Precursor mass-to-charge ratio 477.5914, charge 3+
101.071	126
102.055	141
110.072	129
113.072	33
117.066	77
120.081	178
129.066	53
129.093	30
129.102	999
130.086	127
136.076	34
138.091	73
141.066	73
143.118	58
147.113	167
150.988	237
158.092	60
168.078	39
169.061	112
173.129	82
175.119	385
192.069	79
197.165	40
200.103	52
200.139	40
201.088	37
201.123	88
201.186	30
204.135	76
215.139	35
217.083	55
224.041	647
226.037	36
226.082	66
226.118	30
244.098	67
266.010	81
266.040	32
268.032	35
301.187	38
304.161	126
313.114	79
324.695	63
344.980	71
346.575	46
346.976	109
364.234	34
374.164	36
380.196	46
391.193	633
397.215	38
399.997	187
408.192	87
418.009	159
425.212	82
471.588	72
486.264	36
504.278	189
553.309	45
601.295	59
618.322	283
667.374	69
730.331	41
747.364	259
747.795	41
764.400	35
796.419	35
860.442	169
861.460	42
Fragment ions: 175.12: y1 +R, 304.16: y2 +E, 391.19: y3 +S, 504.28: y4 +L, 618.32: y5 +N, 747.36: y6 +E, 860.44: y7 +L, 374.16: y3-NH3, 486.26: y4-H2O, 601.30: y5-NH3, 730.33: y6-NH3, 168.08: b2-H2O, 169.06: b2-NH3, 226.08: b3-NH3, 313.11: b4-NH3, 425.21: b5-H2O, 553.31: b6-H2O, 667.37: b7-NH3, 796.42: b8-NH3, 101.07: a1, 158.09: a2, 471.59: precursor-H2O^3+, 102.06: Imm-E
Best match: QGGSLKLENLSER
Posterior probability: 0.99
Modifications: none; Error: -0.1 ppm; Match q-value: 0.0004; Observed mass: 1429.752 Da

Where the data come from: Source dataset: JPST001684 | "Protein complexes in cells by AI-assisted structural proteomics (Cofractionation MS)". Sample organism: Bacillus subtilis subsp. subtilis str. 168. Conditions of this sample: strain: 168. Digested with trypsin. Instrument: Q Exactive.